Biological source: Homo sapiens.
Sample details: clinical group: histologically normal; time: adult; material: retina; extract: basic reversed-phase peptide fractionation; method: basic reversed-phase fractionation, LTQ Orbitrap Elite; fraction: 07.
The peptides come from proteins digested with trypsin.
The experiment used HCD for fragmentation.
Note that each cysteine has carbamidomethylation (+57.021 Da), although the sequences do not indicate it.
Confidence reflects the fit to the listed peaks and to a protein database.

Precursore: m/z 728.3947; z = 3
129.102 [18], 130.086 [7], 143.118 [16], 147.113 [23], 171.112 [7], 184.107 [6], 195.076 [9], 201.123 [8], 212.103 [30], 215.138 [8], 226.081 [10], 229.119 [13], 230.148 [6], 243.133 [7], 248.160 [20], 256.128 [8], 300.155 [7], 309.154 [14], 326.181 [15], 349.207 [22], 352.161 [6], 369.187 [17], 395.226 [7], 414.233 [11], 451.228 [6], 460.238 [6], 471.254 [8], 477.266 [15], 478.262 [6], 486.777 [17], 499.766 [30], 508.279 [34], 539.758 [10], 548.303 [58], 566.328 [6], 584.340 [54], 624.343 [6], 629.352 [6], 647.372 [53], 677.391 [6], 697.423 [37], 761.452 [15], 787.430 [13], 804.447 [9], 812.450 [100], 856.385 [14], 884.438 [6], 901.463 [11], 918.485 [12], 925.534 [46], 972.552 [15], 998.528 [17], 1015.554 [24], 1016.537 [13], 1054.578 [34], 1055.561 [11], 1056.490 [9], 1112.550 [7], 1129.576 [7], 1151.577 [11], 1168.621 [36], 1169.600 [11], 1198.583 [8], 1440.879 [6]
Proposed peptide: KGVEGLIDIENPNR[Deamidated]VAQTTK
Reliability: 0.99
Molecular formula: C93H159N27O33
Explained intensity: 73%
Species: Homo sapiens
Residues whose order the peaks leave open: K1-E4, P12-R14
What each peak is: y1 147.113, y2 248.160, y3 349.207, y4 477.266, y5 548.303, y6 647.372, y9 1015.554, y9++ 508.279, b4 414.233, b5 471.254, b6 584.340, b7 697.423, b8 812.450, b9 925.534, b10 1054.578, b11 1168.621, y1-H2O 129.102, y1-NH3 130.086, y2-H2O 230.148, y4-NH3 460.238, y7-NH3 787.430, y9-NH3 998.528, y9-NH3++ 499.766, b6-H2O 566.328, GL-CO internal 143.118, GL internal 171.112, NP-CO internal 184.107, VE-CO internal 201.123, NP internal 212.103, IE-CO internal 215.138, VE internal 229.119, IE internal 243.133, EGL internal 300.155, PNR[Deamidated] internal 369.187